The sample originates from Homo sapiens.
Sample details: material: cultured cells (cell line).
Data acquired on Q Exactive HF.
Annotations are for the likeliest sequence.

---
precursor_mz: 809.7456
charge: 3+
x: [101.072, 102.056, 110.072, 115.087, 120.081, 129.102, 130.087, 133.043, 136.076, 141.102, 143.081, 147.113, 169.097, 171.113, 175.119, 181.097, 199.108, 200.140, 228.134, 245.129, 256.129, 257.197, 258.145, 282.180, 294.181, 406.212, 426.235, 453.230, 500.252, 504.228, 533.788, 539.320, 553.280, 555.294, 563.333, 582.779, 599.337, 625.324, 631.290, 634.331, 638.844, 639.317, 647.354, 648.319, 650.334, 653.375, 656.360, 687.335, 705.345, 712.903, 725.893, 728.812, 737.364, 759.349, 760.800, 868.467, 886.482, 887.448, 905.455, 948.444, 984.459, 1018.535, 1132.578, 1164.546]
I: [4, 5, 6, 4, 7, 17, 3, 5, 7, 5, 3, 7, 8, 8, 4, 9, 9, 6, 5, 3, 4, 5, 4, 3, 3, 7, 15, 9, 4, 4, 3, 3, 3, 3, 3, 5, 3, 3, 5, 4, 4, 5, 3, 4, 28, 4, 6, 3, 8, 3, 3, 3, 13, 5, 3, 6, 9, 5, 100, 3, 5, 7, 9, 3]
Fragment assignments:
| m/z | ion |
|---|---|
| 101.07 | Imm-Q |
| 120.08 | Imm-F |
| 129.10 | b2(2+) |
| 130.09 | y1-17 |
| 133.04 | Imm-C(cam) |
| 141.10 | internal PA-28 |
| 147.11 | y1 |
| 169.10 | internal PA |
| 171.11 | internal TP-28 |
| 181.10 | internal TP-18 |
| 199.11 | internal TP |
| 200.14 | internal IN-28 |
| 228.13 | internal IN |
| 245.13 | internal PF |
| 256.13 | internal PAS |
| 257.20 | b2 |
| 258.15 | y2-17 |
| 282.18 | internal IPA |
| 406.21 | y3 |
| 426.24 | internal PTIN |
| 453.23 | y8(2+) |
| 500.25 | internal PASPF |
| 504.23 | internal PFMQ |
| 539.32 | internal PTINI |
| 553.28 | y4 |
| 582.78 | b10-18(2+) |
| 599.34 | b11-98(2+) |
| 631.29 | internal PASPFM |
| 639.32 | b11-18(2+) |
| 648.32 | b11(2+) |
| 650.33 | y5 |
| 656.36 | b12-98(2+) |
| 705.35 | b12(2+) |
| 712.90 | b13-98(2+) |
| 737.36 | y6 |
| 886.48 | b8-98 |
| 887.45 | y8-18 |
| 905.46 | y8 |
| 984.46 | b8 |
| 1018.54 | y9 |
| 1132.58 | y10 |
| 1164.55 | b10-18 |
Likeliest peptide: KKS[Phospho]VLC[Carbamidomethyl]STPTINIPASPFMQK
Conf.: 55%
Close rivals: KKSVLC[Carbamidomethyl]ST[Phospho]PTINIPASPFMQK 30%; KKSVLC[Carbamidomethyl]S[Phospho]TPTINIPASPFMQK 10%
The doubt is over which residue is modified.
Source protein: Lymphokine-activated killer T-cell-originated protein kinase (PBK, Q96KB5)
Location: 17-37
Protein's organism: Homo sapiens
Observed mass: 2426.215 Da